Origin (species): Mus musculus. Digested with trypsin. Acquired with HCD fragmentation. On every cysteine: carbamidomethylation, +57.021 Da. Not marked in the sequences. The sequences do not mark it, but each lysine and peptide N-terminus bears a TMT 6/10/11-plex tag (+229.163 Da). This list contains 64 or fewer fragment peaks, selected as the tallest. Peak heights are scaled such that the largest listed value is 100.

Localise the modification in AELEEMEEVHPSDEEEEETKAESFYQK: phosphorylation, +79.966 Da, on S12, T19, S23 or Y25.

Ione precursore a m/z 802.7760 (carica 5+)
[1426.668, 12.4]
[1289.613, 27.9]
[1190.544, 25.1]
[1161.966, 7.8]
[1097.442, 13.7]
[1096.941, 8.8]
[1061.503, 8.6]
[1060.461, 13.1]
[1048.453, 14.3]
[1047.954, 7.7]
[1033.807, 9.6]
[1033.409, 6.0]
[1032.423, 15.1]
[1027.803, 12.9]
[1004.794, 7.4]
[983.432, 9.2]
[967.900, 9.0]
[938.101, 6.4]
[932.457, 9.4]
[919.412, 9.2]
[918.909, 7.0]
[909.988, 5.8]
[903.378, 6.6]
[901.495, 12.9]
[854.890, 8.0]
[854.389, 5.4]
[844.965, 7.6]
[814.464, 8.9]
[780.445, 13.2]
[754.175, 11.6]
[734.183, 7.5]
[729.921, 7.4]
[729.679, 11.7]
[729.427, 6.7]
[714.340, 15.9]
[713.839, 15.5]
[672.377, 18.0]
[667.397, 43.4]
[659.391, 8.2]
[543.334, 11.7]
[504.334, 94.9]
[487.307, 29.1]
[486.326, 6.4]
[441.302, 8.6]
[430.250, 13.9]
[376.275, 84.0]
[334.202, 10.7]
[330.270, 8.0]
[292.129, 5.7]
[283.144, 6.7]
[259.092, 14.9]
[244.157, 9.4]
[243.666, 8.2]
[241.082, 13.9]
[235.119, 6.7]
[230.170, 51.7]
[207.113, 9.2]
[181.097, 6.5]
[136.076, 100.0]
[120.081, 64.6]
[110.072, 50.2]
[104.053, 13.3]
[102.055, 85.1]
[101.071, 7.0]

The location is S12: AELEEMEEVHPS[Phospho]DEEEEETKAESFYQK. Evidence: y9++ at 780.445, b14++ at 967.900 and b15++ at 1032.423. Fits S12. Does not fit T19. Looking at y9++ at 780.445, y5 at 901.495 and b15++ at 1032.423, the match is with S12, not with S23. Compatible with y3 at 667.397, y9++ at 780.445 and b15++ at 1032.423: S12. Not compatible: Y25.

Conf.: near certain
Peaks accounted for: 376.275 [y1]; 504.334 [y2]; 667.397 [y3]; 334.202 [y3++]; 814.464 [y4]; 901.495 [y5]; 729.921 [y8++]; 780.445 [y9++]; 844.965 [y10++]; 430.250 [b2]; 543.334 [b3]; 672.377 [b4]; 932.457 [b6]; 1061.503 [b7]; 1190.544 [b8]; 1289.613 [b9]; 1426.668 [b10]; 713.839 [b10++]; 903.378 [b13++]; 967.900 [b14++]; 1032.423 [b15++]; 1096.941 [b16++]; 486.326 [y2-H2O]; 487.307 [y2-NH3]; 244.157 [y2-NH3++]; 854.389 [b13-H3PO4++]; 918.909 [b14-H3PO4++]; 983.432 [b15-H3PO4++]; 1047.954 [b16-H3PO4++]; 235.119 [HP internal]; 241.082 [EE-H2O internal]; 259.092 [EE internal]; 292.129 [YQ internal]; 659.391 [ETKA internal]; 101.071 [Imm-Q]; 102.055 [Imm-E]; 104.053 [Imm-M]; 110.072 [Imm-H]; 120.081 [Imm-F]; 136.076 [Imm-Y]; 230.170 [cleaved tag]; 714.340 [b10++ iso1]; 854.890 [b13-H3PO4++ iso1]; 919.412 [b14-H3PO4++ iso1]; 1048.453 [b16-H3PO4++ iso1]; 1097.442 [b16++ iso1]